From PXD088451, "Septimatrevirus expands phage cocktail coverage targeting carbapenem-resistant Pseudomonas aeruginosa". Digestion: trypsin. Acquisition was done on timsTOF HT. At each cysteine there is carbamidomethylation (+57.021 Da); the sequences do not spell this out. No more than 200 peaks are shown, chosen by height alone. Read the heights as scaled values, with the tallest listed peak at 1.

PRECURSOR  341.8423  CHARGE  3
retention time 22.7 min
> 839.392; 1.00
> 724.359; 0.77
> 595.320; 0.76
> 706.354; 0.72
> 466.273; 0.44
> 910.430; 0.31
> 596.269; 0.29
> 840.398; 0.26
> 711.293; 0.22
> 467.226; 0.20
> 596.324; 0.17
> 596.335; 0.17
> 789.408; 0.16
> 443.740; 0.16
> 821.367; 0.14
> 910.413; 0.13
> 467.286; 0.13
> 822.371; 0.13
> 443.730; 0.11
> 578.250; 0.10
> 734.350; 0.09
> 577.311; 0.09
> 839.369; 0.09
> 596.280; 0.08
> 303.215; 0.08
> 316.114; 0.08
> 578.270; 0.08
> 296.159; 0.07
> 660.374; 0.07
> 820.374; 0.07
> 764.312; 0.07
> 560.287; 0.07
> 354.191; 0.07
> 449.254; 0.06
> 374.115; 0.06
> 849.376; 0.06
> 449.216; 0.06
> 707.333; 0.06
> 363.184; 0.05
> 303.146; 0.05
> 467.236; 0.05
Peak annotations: y(2) 303.215, y(3) 466.273, y(4) 595.320, y(5) 724.359, y(6) 839.392, y(7) 910.430, y(3)-NH3 449.254, y(4)-H2O 577.311, y(5)-H2O 706.354, y(5)-NH3 707.333, int ADE 316.114, int EYR 449.216, y(4) isotope 596.324, y(6) isotope 840.398
Proposed peptide: LADEEYRK
Confidence in the match: high
Runners-up: n/a
Elemental formula: C44H70N12O16
Calculated monoisotopic mass: 1022.5033 Da
Mass error: +1.8 ppm
Matched intensity: 62%
Bond coverage: 6 of 7
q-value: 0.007